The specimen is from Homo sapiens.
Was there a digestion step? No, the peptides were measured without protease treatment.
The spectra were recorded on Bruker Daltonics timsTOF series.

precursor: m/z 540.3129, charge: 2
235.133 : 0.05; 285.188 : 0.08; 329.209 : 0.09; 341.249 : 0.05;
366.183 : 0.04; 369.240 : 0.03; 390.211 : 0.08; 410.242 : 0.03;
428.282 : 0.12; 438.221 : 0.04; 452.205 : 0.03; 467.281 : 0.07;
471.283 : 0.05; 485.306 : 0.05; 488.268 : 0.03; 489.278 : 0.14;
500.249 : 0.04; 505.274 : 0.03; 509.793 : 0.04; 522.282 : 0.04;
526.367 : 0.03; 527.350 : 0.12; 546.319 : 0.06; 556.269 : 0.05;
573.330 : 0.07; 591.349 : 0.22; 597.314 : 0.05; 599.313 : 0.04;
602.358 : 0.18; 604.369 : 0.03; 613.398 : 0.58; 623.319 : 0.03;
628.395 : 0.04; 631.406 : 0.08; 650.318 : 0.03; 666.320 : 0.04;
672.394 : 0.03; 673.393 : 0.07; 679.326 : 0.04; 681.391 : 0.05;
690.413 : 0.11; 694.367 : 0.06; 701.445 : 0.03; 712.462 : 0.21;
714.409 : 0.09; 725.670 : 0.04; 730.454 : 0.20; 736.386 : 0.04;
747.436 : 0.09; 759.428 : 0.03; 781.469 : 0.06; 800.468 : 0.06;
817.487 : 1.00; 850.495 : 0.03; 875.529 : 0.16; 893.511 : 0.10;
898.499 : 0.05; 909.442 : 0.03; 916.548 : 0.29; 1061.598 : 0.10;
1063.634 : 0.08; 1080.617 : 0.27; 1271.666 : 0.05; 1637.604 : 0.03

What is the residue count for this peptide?
The peptide has 9 residues.

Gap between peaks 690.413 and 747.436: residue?
A residue mass of 57.021, that of glycine (G), matches the observed gap of 57.023.

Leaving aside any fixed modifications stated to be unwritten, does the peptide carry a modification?
No modifications to list.

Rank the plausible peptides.
YVSKIVGKW
Match confidence: 99%

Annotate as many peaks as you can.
{"y7": 817.49, "y8": 916.55, "b5": 591.35, "y6": 730.45, "y5": 602.36, "b8": 875.53, "y4": 489.28, "internal VSKI": 428.28, "b6": 690.41, "b7": 747.44, "internal VGK": 285.19, "y3": 390.21, "b6-NH3": 673.39, "b5-H2O": 573.33, "y7-NH3": 800.47, "internal KIV": 341.25}

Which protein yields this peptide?
N-acetylgalactosamine-6-sulfatase (GALNS, P34059), residues 133 to 141.